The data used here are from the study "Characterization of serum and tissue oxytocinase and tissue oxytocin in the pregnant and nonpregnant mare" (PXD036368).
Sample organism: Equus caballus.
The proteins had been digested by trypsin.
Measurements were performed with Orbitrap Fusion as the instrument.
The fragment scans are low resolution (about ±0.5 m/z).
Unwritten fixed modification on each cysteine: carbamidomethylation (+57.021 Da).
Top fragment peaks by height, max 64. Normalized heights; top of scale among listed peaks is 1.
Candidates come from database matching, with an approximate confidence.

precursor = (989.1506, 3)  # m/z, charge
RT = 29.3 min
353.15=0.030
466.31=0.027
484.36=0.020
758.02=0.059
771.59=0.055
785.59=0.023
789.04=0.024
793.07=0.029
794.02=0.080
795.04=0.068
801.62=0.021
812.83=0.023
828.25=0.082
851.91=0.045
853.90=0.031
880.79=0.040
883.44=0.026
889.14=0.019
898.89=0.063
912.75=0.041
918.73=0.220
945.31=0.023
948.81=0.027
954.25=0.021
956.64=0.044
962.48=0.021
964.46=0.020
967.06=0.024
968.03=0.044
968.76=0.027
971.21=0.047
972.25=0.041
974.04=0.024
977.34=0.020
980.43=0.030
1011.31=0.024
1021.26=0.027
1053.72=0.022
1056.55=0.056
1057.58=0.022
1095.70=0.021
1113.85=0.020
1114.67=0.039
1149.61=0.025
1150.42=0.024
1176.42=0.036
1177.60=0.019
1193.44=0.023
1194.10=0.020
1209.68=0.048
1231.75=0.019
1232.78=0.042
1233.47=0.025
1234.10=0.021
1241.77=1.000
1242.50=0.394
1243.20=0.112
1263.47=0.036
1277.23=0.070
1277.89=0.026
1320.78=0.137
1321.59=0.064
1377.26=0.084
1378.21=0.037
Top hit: VIISAPSADAPM[Oxidation]FVM[Oxidation]GVNHEKYDNSLK
Chance of being right: 90%
Modified residues: oxidation on M12 and oxidation on M15
Calculated mass: 2964.4361 Da
Intensity explained: 45%
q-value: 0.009
Residues whose order the peaks leave open: V1-I2, P6-S7, A8-D9, A10-M12, F13-K27
Ions assigned: y(22)++ 1241.77, y(25)+++ 918.73, y(24)++ 1320.78, y(25)++ 1377.26, y(22)+++ 828.25, y(23)++ 1277.23, y(15)++ 898.89, y(18)++ 1056.55, b(5)-H2O+ 466.31, y(20)++ 1149.61, b(5)+ 484.36